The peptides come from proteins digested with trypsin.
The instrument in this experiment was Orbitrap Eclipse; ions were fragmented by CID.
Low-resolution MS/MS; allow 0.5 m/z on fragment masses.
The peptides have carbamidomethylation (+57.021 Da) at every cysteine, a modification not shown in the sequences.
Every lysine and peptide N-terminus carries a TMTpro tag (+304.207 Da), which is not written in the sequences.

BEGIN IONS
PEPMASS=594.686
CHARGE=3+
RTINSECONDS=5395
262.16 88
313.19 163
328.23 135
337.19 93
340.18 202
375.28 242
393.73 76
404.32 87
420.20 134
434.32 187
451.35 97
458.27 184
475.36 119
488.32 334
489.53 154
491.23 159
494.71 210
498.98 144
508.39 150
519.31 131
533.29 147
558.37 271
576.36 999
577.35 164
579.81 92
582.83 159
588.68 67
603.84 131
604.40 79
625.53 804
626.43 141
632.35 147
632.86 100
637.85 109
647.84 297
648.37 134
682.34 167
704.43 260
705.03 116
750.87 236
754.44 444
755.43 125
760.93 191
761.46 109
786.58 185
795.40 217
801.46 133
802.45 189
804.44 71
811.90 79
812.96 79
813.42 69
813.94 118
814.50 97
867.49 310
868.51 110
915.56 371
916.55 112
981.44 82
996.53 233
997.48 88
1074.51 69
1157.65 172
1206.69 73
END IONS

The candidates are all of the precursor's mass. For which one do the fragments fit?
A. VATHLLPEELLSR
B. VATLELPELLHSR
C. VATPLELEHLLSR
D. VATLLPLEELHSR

Answer: C
The counts of b and y ions that match are 13 for A, 12 for B, 22 for C and 10 for D.

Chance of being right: 0.99
Fragment assignments: 262.16 is y2, 375.28 is y3, 488.32 is y4, 625.53 is y5, 313.19 is y5^2, 754.44 is y6, 867.49 is y7, 434.32 is y7^2, 996.53 is y8, 498.98 is y8^2, 1206.69 is y10, 603.84 is y10^2, 404.32 is b1, 475.36 is b2, 576.36 is b3, 786.58 is b5, 393.73 is b5^2, 915.56 is b6, 458.27 is b6^2, 1157.65 is b8, 579.81 is b8^2, 647.84 is b9^2, 704.43 is b10^2, 760.93 is b11^2, 804.44 is b12^2, 558.37 is b3-18, 588.68 is prec-18^3, 577.35 is b3 M+1, 626.43 is y5 M+1, 755.43 is y6 M+1, 868.51 is y7 M+1, 916.55 is b6 M+1, 997.48 is y8 M+1